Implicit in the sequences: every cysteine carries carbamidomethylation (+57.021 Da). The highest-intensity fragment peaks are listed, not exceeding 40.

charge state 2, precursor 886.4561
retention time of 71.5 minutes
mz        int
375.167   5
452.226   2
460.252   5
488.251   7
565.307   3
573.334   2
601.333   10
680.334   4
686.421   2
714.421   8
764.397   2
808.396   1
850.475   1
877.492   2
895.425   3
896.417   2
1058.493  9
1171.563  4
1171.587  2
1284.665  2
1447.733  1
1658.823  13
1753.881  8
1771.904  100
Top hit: IPNYLLYSQDIYNR 0.99
Mods: none | Elemental formula: C82H122N20O24 | Calculated monoisotopic mass: 1770.8941 Da | Explained intensity: 90% | Order not fixed by the main ion series: P2-N3, Y12-R14
Peaks accounted for: internal PNY = 375.17 | y3 = 452.23 | b4 = 488.25 | y4 = 565.31 | b5 = 601.33 | y5 = 680.33 | a6 = 686.42 | b6 = 714.42 | internal PNYLLY = 764.40 | y6 = 808.40 | b7 = 877.49 | y7 = 895.43 | y8 = 1058.49 | y9 = 1171.56 | y10 = 1284.67 | y11 = 1447.73 | y13 = 1658.82 | precursor = 1771.90

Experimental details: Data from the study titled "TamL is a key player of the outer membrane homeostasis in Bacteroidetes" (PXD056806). Organism: Flavobacterium johnsoniae. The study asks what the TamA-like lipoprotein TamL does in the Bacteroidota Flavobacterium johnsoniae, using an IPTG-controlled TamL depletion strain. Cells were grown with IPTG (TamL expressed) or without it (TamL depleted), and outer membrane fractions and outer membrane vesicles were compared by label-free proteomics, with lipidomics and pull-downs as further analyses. Sample details: medium: CYE medium. Digested with trypsin. Recorded on timsTOF Pro.